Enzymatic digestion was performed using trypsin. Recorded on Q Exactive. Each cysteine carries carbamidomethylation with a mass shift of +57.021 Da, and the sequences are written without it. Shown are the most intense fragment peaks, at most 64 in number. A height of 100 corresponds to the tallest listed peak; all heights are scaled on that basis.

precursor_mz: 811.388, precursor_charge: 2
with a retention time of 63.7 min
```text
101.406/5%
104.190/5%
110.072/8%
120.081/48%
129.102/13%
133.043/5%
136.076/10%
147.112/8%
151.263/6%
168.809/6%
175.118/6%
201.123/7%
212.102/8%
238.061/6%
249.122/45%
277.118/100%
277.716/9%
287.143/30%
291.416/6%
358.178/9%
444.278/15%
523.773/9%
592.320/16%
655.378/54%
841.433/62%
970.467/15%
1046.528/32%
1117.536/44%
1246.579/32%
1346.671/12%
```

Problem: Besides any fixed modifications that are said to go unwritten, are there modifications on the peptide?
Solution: No reportable modification.

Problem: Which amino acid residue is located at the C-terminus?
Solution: The residue is lysine (K).

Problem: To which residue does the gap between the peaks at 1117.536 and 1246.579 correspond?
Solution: Difference 129.043, in line with glutamate (E) (residue mass 129.043).

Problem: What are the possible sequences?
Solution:
* FEVEFEGEPNPTVK (confidence 99%)

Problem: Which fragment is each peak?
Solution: 120.081 imm F | 129.102 y1-H2O | 147.112 y1 | 201.123 TV internal | 212.102 PN internal | 249.122 a2 | 277.118 b2 | 358.178 b3-H2O | 444.278 y4 | 655.378 y6 | 841.433 y8 | 970.467 y9 | 1117.536 y10 | 1246.579 y11

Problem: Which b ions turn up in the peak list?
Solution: b2.

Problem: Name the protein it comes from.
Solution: Titin (sls, Q9I7U4), residues 4413 to 4426; it is shared, with other genes numbering 1.

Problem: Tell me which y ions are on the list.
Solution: y1, y4, y6, y8, y9, y10 and y11.

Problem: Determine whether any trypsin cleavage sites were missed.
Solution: None were missed.